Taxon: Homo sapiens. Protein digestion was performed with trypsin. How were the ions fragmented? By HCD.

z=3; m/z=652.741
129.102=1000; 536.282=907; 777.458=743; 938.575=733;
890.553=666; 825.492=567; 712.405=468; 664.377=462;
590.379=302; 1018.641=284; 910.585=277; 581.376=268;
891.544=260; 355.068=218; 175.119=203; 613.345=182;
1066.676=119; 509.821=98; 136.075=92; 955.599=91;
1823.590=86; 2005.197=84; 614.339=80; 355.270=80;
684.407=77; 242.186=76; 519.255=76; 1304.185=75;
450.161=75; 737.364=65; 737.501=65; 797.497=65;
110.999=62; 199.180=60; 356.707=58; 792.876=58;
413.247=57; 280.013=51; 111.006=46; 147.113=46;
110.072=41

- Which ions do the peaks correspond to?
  [(175.119, "y1"), (536.282, "y4"), (664.377, "y5"), (777.458, "y6"), (890.553, "y7"), (1018.641, "y8"), (509.821, "y8++"), (613.345, "b5"), (712.405, "b6"), (356.707, "b6++"), (825.492, "b7"), (413.247, "b7++"), (938.575, "b8"), (1066.676, "b9"), (590.379, "b10++"), (891.544, "b15++"), (519.255, "y4-NH3"), (581.376, "b10-H2O++"), (797.497, "a7"), (910.585, "a8"), (242.186, "internal IK"), (355.270, "internal LIK"), (136.075, "imm. Y")]

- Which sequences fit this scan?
  NIRTQVLIKLIKPYTR - 99%

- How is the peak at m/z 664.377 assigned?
  The peak at m/z 664.377 is the ion y5, which here means the last 5 residues (KPYTR), charge 1+.

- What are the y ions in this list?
  y1, y4, y5, y6, y7 and y8.

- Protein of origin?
  COP9 signalosome complex subunit 2 (COPS2, P61201), residues 353 to 368.